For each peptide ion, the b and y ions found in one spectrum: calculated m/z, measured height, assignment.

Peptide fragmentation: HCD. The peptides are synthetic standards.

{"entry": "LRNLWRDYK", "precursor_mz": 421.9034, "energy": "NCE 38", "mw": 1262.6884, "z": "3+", "mz": [147.113, 270.192, 310.176, 384.235, 420.254, 477.767, 497.319, 581.304, 683.399, 767.383], "intensity": [49, 19, 21, 38, 32, 100, 29, 6, 17, 5], "ann": ["y1", "b2", "y2", "b3", "b6++", "b7++", "b4", "y4", "b5", "y5"]}

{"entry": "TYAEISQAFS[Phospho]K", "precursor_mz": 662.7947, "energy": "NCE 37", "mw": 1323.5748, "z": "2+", "mz": [147.113, 265.118, 336.155, 465.198, 860.391, 1060.471], "intensity": [59, 100, 43, 18, 13, 15], "ann": ["y1", "b2", "b3", "b4", "y7", "y9"]}

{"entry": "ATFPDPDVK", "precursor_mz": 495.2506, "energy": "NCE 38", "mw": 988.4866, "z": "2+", "mz": [147.113, 173.092, 246.181, 335.674, 361.208, 458.261, 573.288, 670.341, 817.409], "intensity": [16, 13, 67, 12, 8, 100, 8, 22, 4], "ann": ["y1", "b2", "y2", "y6++", "y3", "y4", "y5", "y6", "y7"]}